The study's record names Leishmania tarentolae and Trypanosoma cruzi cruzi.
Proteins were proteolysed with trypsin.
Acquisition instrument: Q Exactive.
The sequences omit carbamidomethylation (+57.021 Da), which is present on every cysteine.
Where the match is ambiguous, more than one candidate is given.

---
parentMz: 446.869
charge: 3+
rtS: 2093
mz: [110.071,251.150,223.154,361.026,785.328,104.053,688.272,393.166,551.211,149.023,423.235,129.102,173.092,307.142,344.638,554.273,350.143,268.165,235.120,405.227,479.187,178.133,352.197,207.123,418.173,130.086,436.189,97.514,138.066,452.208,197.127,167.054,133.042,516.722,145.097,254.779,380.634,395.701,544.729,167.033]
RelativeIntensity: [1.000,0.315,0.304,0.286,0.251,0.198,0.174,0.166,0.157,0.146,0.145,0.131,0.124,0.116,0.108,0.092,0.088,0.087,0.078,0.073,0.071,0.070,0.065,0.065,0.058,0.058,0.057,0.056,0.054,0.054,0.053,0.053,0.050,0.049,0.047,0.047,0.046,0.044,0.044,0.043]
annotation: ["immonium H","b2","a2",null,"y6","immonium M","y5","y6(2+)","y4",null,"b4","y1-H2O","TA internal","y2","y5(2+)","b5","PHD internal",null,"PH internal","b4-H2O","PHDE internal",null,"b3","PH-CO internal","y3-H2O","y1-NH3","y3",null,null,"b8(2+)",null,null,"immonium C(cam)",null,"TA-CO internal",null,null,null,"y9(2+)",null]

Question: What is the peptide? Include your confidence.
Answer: HLTAMPHDECK
Assignment confidence: high

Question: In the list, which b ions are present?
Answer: b2, b3, b4, b5 and b8.

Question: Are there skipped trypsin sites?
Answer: No, none.

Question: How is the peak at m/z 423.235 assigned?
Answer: At m/z 423.235 the ion is b4, which denotes the first 4 residues (HLTA), charge 1+.

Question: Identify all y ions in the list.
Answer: y2, y3, y4, y5, y6 and y9.